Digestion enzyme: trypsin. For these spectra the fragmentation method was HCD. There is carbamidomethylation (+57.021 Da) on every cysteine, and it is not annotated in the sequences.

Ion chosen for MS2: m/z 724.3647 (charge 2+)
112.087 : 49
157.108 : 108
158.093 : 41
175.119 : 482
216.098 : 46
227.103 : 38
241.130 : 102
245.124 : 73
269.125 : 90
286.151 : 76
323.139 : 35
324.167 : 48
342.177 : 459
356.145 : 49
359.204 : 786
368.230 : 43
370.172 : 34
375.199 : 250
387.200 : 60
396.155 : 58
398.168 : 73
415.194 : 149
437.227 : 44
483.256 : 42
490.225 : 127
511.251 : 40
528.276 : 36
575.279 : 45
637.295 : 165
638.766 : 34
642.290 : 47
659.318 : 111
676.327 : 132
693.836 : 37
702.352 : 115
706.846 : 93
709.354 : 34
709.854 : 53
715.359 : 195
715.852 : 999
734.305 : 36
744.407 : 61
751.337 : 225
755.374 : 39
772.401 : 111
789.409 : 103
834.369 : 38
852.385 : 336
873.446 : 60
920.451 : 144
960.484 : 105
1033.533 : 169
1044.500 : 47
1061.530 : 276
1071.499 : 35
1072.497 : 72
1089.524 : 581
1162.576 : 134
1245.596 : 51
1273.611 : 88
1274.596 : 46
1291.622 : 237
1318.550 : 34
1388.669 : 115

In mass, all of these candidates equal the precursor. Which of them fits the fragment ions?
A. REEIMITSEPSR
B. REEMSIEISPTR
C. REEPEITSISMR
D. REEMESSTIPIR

It's A: REEIMITSEPSR. Ion types: b and y; matched: 19 for A, 7 for B, 8 for C and 7 for D.

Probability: 99%
Peaks accounted for: 112.087 Imm-R-NH3 | 157.108 y1-H2O | 158.093 y1-NH3 | 175.119 y1 | 227.103 int. EP | 245.124 y2-NH3 | 269.125 b2-NH3 | 286.151 b2 | 342.177 y3-NH3 | 359.204 y3 | 387.200 a3 | 398.168 b3-NH3 | 415.194 b3 | 437.227 b7^2 | 511.251 b4-NH3 | 528.276 b4 | 575.279 y5 | 642.290 b5-NH3 | 659.318 b5 | 676.327 y6 | 715.359 precursor-H2O^2 | 715.852 precursor-NH3^2 | 744.407 a6 | 755.374 b6-NH3 | 772.401 b6 | 789.409 y7 | 873.446 b7 | 920.451 y8 | 960.484 b8 | 1033.533 y9 | 1061.530 a9 | 1072.497 b9-NH3 | 1089.524 b9 | 1162.576 y10 | 1273.611 b11 | 1274.596 y11-NH3 | 1291.622 y11